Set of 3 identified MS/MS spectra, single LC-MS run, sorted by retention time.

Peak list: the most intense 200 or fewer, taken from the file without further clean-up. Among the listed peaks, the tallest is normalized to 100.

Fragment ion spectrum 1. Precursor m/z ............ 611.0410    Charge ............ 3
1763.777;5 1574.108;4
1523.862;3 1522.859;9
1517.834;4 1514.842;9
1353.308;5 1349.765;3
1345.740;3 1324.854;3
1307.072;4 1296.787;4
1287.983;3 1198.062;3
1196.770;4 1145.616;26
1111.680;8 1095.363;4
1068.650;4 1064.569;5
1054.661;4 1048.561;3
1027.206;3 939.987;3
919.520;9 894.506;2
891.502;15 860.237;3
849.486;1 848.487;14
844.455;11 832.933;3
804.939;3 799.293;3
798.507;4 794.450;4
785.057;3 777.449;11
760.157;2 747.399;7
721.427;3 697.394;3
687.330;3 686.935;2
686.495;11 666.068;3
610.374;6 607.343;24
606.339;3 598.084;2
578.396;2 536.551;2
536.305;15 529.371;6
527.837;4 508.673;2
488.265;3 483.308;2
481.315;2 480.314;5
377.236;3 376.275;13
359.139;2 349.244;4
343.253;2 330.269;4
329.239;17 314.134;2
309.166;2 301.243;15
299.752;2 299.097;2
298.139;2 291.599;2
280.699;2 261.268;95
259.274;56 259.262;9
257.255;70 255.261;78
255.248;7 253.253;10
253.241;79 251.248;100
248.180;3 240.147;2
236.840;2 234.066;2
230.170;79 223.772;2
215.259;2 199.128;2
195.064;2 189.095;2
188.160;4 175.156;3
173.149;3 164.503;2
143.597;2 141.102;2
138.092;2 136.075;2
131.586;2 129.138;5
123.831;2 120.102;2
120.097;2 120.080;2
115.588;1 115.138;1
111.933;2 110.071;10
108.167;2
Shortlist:
  (tmt)-VK(tmt)PEAAGIAC(cam)K(tmt) (high, 99%)
Molecular formula: C73[13C]12H146N17[15N]3O21S; Calculated mass: 1830.1006 Da
Labelled peaks:
reporter: 129.138
whole tag: 230.170
a1: 301.243
b1: 329.239
y1: 376.275
b5-H2O^2: 483.308
b6^2: 527.837
y2: 536.305
y3: 607.343
b2: 686.495
y5: 777.449
y6: 848.487
y6 M+1: 849.486
y7: 919.520
y8: 1048.561
b6: 1054.661
b7: 1111.680
y9: 1145.616

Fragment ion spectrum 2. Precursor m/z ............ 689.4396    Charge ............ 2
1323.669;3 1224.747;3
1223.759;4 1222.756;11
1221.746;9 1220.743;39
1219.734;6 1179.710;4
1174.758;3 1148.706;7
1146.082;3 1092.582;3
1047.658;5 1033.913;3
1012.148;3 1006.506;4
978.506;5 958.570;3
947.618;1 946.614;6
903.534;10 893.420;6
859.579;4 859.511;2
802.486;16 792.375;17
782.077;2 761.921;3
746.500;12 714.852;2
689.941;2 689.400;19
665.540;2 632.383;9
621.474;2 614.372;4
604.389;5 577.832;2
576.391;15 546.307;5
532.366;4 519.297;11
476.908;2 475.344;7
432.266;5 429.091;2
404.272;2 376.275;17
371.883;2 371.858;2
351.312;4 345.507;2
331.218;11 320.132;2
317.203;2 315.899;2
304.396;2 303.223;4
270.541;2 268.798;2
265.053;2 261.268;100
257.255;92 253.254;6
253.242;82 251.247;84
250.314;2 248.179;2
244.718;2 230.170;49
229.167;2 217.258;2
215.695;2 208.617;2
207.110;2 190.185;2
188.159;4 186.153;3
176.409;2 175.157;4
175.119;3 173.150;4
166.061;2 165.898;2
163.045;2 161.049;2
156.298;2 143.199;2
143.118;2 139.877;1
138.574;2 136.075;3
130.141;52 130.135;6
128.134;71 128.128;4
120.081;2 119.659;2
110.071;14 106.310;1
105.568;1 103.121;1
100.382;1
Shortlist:
  (tmt)-TTSLGITVK(tmt) (high, 99%)
Molecular formula: C56[13C]8H114N12[15N]2O18; Calculated mass: 1376.8645 Da; Protein match: MAGUK p55 subfamily member 6 (MGAL_10B005294, A0A8B6DCW7); Taxon: Mytilus galloprovincialis
Labelled peaks:
reporter: 128.128
reporter: 128.134
reporter: 130.135
reporter: 130.141
whole tag: 230.170
a1: 303.223
b1: 331.218
y1: 376.275
a2: 404.272
b2: 432.266
y2: 475.344
b3: 519.297
y3: 576.391
a4: 604.389
b4-H2O: 614.372
b4: 632.383
y5: 746.500
b6: 802.486
y6: 859.579
b7: 903.534
y7: 946.614
y7 M+1: 947.618
y8: 1047.658

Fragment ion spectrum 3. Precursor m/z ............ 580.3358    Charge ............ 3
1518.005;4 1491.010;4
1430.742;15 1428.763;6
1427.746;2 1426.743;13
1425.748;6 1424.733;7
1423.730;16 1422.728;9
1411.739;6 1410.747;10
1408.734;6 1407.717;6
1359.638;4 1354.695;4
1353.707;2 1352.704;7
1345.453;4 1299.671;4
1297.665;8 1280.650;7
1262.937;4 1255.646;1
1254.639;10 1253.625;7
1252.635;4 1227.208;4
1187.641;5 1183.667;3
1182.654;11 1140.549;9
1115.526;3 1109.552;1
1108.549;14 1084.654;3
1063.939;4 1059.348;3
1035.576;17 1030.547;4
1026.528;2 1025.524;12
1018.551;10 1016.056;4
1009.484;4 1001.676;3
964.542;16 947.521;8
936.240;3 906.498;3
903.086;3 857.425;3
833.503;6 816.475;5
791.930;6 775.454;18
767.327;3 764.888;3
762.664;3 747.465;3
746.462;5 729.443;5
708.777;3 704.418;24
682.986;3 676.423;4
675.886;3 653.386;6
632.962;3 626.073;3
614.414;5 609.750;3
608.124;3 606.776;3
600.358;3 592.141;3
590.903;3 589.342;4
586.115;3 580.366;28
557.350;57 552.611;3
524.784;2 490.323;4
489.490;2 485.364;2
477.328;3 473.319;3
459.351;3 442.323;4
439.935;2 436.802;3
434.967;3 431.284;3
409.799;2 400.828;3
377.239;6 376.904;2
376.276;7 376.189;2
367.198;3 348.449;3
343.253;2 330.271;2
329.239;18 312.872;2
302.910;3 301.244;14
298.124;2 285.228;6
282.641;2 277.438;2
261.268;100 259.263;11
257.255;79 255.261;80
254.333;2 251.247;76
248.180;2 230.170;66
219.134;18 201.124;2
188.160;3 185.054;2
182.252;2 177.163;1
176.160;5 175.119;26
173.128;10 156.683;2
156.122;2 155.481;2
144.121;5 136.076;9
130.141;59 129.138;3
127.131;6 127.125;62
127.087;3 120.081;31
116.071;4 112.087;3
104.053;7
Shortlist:
  (tmt)-VLDFAMSDK(tmt)VR (high, 99%)
Molecular formula: C72[13C]8H133N17[15N]2O21S; Calculated mass: 1737.9853 Da; Protein match: Aminopeptidase (MGAL_10B019629, A0A8B6D196); Taxon: Mytilus galloprovincialis
Labelled peaks:
imm. M: 104.053
imm. R-NH3: 112.087
imm. F: 120.081
reporter: 127.125
reporter: 127.131
reporter: 129.138
reporter: 130.141
y1: 175.119
whole tag: 230.170
a1: 301.244
b1: 329.239
internal LDF: 376.189
b2: 442.323
b3: 557.350
y3-NH3: 614.414
a4: 676.423
b4: 704.418
y4-NH3: 729.443
y4: 746.462
y4 M+1: 747.465
b5: 775.454
y5-NH3: 816.475
y5: 833.503
b6: 906.498
y6-NH3: 947.521
y6: 964.542
y7-NH3: 1018.551
y7: 1035.576
b8: 1108.549
b8 M+1: 1109.552
y8: 1182.654
y9-NH3: 1280.650
y9: 1297.665
y10: 1410.747
y10 M+1: 1411.739

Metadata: Taxonomy: Mytilus galloprovincialis. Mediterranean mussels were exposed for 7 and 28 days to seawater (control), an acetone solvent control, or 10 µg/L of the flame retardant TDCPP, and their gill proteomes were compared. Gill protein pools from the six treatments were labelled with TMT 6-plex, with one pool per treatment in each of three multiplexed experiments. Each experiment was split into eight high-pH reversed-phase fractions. Recorded for this sample: run type: fraction series; material: gills; mixed conditions: control, solvent control (acetone) and TDCPP 10 µg/L at 7 and 28 days; extract: high pH reversed-phase peptide fraction; fraction: fraction 7. Enzyme: trypsin. Run on LTQ Orbitrap Elite.